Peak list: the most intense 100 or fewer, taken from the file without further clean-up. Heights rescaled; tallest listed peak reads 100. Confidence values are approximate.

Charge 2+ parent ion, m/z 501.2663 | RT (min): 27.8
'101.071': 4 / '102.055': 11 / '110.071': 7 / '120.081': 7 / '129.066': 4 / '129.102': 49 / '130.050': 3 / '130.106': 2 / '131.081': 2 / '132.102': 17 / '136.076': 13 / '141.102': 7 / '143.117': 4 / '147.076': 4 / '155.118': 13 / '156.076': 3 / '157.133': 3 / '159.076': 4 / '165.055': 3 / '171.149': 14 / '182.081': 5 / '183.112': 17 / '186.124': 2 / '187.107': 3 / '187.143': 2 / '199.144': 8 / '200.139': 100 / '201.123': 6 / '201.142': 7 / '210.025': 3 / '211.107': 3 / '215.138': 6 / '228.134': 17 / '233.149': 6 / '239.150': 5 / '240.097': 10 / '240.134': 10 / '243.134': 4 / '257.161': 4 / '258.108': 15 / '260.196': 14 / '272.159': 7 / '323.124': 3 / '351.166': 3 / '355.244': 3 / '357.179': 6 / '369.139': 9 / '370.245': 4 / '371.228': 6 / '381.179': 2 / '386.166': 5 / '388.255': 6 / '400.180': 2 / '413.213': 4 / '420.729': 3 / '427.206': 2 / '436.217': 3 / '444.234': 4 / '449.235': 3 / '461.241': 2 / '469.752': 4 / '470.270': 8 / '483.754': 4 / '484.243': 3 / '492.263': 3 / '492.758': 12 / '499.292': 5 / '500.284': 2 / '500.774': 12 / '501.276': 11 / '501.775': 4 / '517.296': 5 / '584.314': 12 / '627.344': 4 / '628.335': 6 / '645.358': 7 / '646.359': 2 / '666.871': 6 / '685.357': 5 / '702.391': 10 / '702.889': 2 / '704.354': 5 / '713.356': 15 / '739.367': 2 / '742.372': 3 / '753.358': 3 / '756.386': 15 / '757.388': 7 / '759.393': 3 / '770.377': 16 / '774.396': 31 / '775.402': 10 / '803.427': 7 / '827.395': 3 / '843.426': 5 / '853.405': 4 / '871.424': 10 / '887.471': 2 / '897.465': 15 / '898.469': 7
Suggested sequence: NIEQEQKL (secure)
Modified residues: none; Theoretical neutral mass: 1000.5189 Da; Mass error: -0.9 ppm; Bonds covered: 6 of 7; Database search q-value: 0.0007; Protein: Actin-related protein 2 (ACTR2, P61160); Location: 226-233; Measured neutral mass: 1000.518 Da
Annotated peaks: 200.139 -> a2 | 774.396 -> y6 | 228.134 -> b2 | 132.102 -> y1 | 756.386 -> y6-H2O | 260.196 -> y2 | 492.758 -> parent-NH3++ | 102.055 -> imm(E) | 775.402 -> y6 M+1 | 201.142 -> a2 M+1 | 645.358 -> y5 | 757.388 -> y6-H2O M+1 | 628.335 -> y5-NH3 | 357.179 -> b3 | 371.228 -> y3-NH3 | 388.255 -> y3 | 499.292 -> y4-H2O | 386.166 -> int. QEQ | 517.296 -> y4 | 627.344 -> y5-H2O | 853.405 -> b7-NH3 | 101.071 -> imm(Q) | 370.245 -> y3-H2O | 492.263 -> parent-H2O++ | 211.107 -> b2-NH3 | 646.359 -> y5 M+1 | 427.206 -> b7-NH3++

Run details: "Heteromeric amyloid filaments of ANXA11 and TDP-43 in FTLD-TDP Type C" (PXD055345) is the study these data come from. Sample: Homo sapiens. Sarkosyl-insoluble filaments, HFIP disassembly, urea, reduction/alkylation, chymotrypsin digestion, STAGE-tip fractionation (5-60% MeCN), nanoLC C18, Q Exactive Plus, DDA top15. Experimental condition: material: prefrontal cortex, sarkosyl-insoluble filament extract; clinical group: FTLD-TDP type C; extract: sarkosyl-insoluble, chymotrypsin digest; fraction: 1. Enzyme: chymotrypsin. Fragmentation: HCD; instrument: Q Exactive Plus.